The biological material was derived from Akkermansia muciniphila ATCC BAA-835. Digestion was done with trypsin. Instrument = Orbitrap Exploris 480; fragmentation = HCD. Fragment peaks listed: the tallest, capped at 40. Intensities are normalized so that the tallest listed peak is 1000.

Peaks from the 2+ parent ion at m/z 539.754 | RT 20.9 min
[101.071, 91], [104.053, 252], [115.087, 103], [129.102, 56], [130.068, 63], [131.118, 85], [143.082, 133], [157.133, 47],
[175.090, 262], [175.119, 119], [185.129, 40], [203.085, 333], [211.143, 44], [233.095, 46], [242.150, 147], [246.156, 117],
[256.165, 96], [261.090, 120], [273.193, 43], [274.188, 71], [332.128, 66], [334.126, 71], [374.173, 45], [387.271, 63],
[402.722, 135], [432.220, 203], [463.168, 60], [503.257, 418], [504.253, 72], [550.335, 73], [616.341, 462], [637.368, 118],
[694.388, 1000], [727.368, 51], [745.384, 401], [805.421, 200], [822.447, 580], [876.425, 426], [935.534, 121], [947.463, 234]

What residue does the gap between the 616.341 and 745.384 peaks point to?
Gap 129.043: glutamate (E), residue mass 129.043.

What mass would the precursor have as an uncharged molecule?
First m/z − 1.00728, then × 2: 1077.493 Da.

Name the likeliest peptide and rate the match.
{"MAMELAGEAR": 0.99}

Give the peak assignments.
175.119: y1 | 246.156: y2 | 432.220: y4 | 503.257: y5 | 616.341: y6 | 745.384: y7 | 876.425: y8 | 947.463: y9 | 203.085: b2 | 334.126: b3 | 463.168: b4 | 727.368: y7-H2O | 175.090: a2 | 157.133: internal-LA-CO | 185.129: internal-LA | 233.095: internal-ME-CO | 242.150: internal-LAG | 261.090: internal-ME | 332.128: internal-AME | 374.173: internal-MEL | 104.053: immonium M
Looks chimeric with: AALQGSYIVR (2+, m/z 539.31): 143.082: b2 | 256.165: b3 | 274.188: y2 | 387.271: y3 | 550.335: y4 | 637.368: y5 | 694.388: y6 | 822.447: y7 | 935.534: y8